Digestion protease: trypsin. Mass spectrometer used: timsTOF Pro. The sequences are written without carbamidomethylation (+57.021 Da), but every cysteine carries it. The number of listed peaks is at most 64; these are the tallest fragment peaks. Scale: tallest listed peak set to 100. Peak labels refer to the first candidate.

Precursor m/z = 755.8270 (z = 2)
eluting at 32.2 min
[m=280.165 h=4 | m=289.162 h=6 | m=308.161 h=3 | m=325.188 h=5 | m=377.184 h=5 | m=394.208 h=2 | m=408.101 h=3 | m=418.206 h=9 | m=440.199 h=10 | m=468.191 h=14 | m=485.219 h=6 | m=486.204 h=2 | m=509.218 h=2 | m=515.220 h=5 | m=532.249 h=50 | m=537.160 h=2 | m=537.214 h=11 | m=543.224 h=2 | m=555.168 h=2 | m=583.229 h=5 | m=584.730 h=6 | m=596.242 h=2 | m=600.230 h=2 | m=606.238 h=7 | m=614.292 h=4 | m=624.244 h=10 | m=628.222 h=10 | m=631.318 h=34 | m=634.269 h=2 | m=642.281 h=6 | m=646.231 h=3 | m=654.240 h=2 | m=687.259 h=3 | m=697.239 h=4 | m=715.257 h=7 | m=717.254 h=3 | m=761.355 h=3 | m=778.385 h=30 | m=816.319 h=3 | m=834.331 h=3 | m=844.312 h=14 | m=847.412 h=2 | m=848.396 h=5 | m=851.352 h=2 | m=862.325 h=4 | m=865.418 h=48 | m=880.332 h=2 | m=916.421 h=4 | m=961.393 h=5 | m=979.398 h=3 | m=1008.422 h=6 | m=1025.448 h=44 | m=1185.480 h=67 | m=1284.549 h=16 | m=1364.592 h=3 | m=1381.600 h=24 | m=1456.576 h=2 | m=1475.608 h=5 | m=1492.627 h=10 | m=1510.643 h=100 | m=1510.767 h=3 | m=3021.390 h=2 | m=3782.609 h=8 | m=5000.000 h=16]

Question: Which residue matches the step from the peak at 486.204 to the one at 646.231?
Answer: A difference of 160.027 is observed; it matches cysteine (C) with carbamidomethylation, residue mass 160.031.

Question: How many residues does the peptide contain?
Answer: Length: 12 residues.

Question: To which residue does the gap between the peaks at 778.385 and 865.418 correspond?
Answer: The gap equals 87.033 and corresponds to serine (S), which has a residue mass of 87.032.

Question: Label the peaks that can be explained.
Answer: 289.162 is y2 +NR, 418.206 is y3 +E, 532.249 is y4 +N, 631.318 is y5 +V, 778.385 is y6 +F, 865.418 is y7 +S, 1025.448 is y8 +C, 1185.480 is y9 +C, 1284.549 is y10 +V, 1381.600 is y11 +P, 486.204 is b4, 646.231 is b5 +C, 880.332 is b7 +SF, 979.398 is b8 +V, 515.220 is y4-17, 614.292 is y5-17, 761.355 is y6-17, 847.412 is y7-18, 848.396 is y7-17, 1008.422 is y8-17, 584.730 is y9-17^2+, 634.269 is y10-17^2+, 308.161 is b3-18, 468.191 is b4-18, 628.222 is b5-18, 715.257 is b6-18, 862.325 is b7-18, 961.393 is b8-18, 1510.643 is p, 408.101 is internal CCS, 555.168 is internal CCSF

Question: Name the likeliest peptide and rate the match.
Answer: EPVCCSFVNENR [99%]

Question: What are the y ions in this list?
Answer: y2, y3, y4, y5, y6, y7, y8, y9, y10 and y11.

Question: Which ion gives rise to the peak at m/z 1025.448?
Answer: m/z 1025.448 = y8; the last 8 residues (CSFVNENR), charge 1+.

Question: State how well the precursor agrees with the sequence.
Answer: That is an error of +3.6 ppm, since the calculated m/z is 755.8243.

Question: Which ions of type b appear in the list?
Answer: b4, b5, b7 and b8.